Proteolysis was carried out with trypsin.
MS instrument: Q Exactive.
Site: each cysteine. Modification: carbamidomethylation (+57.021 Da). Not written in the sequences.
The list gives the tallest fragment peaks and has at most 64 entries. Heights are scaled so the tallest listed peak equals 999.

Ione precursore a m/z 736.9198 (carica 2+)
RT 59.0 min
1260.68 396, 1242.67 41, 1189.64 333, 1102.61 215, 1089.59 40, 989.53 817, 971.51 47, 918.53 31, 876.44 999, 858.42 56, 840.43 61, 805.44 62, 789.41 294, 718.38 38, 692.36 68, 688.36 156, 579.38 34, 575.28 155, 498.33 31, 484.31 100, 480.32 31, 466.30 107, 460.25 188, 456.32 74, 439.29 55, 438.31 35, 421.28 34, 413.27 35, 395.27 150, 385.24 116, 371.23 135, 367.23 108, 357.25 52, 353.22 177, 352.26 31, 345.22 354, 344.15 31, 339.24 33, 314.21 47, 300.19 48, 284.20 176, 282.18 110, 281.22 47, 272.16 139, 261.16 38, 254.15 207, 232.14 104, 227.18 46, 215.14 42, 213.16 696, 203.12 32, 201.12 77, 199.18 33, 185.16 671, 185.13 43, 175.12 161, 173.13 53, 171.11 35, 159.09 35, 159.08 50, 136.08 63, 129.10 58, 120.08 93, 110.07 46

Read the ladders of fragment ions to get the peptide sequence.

At charge 2+, a precursor m/z of 736.9198 gives a neutral mass of 1471.825 Da.

The y series is read from the C-terminus and starts from water plus a proton (19.018):
y1 175.12: +156.10 = R
y2 232.14: +57.02 = G
y3 345.22: +113.08 = L/I
y4 460.25: +115.03 = D
y5 575.28: +115.03 = D
y6 688.36: +113.08 = L/I
y7 789.41: +101.05 = T
y8 876.44: +87.03 = S
y9 989.53: +113.09 = L/I
y10 1102.61: +113.08 = L/I
y11 1189.64: +87.03 = S
y12 1260.68: +71.04 = A
Beyond the last y ion, up to the whole peptide (MH+): 212.15 = a gap that could be L/I + V

We read the b series from the N-terminus, starting from a proton (1.007):
b2 213.16: +212.15 = a gap that could be L/I + V
b3 284.20: +71.04 = A
b4 371.23: +87.03 = S
b5 484.31: +113.08 = L/I

That gives {212.15}ASLLSTLDDLGR; these steps do not settle the rest. Any L could be I.

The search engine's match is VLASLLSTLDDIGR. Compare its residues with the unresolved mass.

VL accounts for the 212.15 gap (calc. 212.152).
Calculated mass 1471.825 Da; observed 1471.825 Da.

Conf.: 99%
Labelled peaks: int. AS (159.08), int. IG (171.11), int. SL-CO (173.13), y1 (175.12), int. LA (185.13), a2 (185.16), int. LL-CO (199.18), int. SL (201.12), b2 (213.16), int. TL (215.14), int. LL (227.18), y2 (232.14), int. LAS-H2O (254.15), int. LAS (272.16), b3 (284.20), int. SLL (314.21), int. LDD (344.15), y3 (345.22), b4-H2O (353.22), b4 (371.23), int. LASL (385.24), a5 (456.32), y4 (460.25), b5-H2O (466.30), b5 (484.31), y5 (575.28), b6-H2O (579.38), y6 (688.36), y7 (789.41), y8 (876.44), y9-H2O (971.51), y9 (989.53), y10 (1102.61), y11 (1189.64), y12-H2O (1242.67), y12 (1260.68)